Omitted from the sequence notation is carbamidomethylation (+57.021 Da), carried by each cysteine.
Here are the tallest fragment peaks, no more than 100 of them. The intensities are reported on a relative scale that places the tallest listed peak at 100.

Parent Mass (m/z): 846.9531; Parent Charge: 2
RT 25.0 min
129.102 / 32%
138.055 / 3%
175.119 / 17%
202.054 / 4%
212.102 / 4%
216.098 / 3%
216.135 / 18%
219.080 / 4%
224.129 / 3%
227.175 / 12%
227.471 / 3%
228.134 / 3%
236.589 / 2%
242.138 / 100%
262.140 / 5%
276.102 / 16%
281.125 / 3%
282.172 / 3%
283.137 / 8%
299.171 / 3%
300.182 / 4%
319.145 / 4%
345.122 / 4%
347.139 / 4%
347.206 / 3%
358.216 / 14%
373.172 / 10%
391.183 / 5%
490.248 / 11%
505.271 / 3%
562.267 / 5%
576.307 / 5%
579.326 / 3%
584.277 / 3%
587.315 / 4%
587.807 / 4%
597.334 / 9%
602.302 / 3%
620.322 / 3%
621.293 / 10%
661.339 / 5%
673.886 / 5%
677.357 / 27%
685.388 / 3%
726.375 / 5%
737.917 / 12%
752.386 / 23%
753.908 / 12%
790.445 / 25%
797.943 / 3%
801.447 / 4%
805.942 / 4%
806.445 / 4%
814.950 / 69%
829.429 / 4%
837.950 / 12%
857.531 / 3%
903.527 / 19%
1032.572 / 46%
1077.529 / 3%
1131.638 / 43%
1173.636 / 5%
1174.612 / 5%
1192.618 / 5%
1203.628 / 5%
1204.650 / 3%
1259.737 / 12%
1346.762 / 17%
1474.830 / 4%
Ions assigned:
m/z 175.119: y1
m/z 212.102: b3-64
m/z 216.098: internal GAS
m/z 219.080: b2
m/z 276.102: b3
m/z 319.145: a4
m/z 347.139: b4
m/z 347.206: y3
m/z 505.271: y5
m/z 562.267: b6
m/z 576.307: y6
m/z 597.334: b7-64
m/z 661.339: b7
m/z 673.886: y13^2
m/z 677.357: y7
m/z 726.375: b8-64
m/z 737.917: y15^2
m/z 790.445: y8
m/z 814.950: parent-64^2
m/z 837.950: parent-18^2
m/z 903.527: y9
m/z 1032.572: y10
m/z 1131.638: y11
m/z 1259.737: y12
m/z 1346.762: y13
m/z 1474.830: y15
Match: AM[Oxidation]GASKVELLTAGTTAR [confident]
Modified residues: oxidation on M2
Formula: C70H125N21O25S
Error: +2.4 ppm
Cleavages seen: 13 of 16
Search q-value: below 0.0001
Observed mass: 1691.892 Da
Residues whose order the peaks leave open: A1-M2, G13-T14, T15-A16

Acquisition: Species sampled: Myxococcus xanthus DK 1622. Conditions of this sample: strain: DK1622 derivative. Protease used: trypsin. Instrument for these spectra: Q Exactive.